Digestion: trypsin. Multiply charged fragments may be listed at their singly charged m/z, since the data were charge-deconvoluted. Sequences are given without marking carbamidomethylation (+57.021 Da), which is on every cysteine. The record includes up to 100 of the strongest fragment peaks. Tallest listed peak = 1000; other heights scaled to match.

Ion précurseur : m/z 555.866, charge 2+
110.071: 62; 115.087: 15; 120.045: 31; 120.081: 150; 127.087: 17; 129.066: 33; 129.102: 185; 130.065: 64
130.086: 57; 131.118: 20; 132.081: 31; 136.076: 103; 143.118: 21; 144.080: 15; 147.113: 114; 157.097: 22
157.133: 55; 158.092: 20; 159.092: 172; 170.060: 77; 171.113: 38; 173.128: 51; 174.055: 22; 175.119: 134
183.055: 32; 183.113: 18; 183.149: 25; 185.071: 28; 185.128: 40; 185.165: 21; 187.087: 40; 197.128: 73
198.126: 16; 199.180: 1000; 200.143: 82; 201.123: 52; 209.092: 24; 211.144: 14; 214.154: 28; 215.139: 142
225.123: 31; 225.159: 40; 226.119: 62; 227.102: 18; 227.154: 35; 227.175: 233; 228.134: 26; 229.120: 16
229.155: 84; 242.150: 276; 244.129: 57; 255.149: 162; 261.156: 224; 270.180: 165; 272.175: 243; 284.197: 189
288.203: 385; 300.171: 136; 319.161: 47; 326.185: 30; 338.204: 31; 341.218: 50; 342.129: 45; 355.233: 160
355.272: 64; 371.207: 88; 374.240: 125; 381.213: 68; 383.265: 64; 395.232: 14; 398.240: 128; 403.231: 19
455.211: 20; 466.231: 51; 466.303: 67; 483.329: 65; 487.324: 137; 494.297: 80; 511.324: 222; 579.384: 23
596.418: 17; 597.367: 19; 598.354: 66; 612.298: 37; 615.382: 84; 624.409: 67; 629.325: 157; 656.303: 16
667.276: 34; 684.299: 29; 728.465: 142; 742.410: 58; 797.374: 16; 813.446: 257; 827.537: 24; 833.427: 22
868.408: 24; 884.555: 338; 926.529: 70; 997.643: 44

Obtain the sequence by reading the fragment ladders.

The precursor appears at m/z 555.866 with charge 2+; its neutral mass is 1109.717 Da.

y ladder, starting at 19.018 for water plus a proton, read from the C-terminus:
y1 147.113: +128.095 = K
y2 261.156: +114.043 = N
y3 374.240: +113.084 = L/I
y4 487.324: +113.084 = L/I
y5 615.382: +128.058 = Q
y6 728.465: +113.083 = L/I
y7 827.537: +99.072 = V
y8 884.555: +57.018 = G
y9 997.643: +113.088 = L/I
Going from the last y ion to the whole peptide (MH+): 113.08 = L/I

b ladder as read from the N-terminus, with a proton (1.007) as the base:
b2 227.175: +226.168 = possibly L/I + L/I
b3 284.197: +57.022 = G
b4 383.265: +99.068 = V
b6 624.409: +241.144 = a mass that would fit L/I + Q

The peptide that matches is IIGVIQLINK, with a calculated mass of 1109.717 Da. Caveat: nothing in these steps tells L from I.

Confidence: 0.99
Assigned peaks: 129.102 y1-H2O | 130.086 y1-NH3 | 147.113 y1 | 199.180 a2 | 227.175 b2 | 244.129 y2-NH3 | 261.156 y2 | 270.180 int. IGV | 284.197 b3 | 341.218 int. VIQ | 355.233 int. IQL | 355.272 a4 | 374.240 y3 | 383.265 b4 | 398.240 int. GVIQ | 487.324 y4 | 598.354 y5-NH3 | 615.382 y5 | 624.409 b6 | 728.465 y6 | 827.537 y7 | 884.555 y8 | 997.643 y9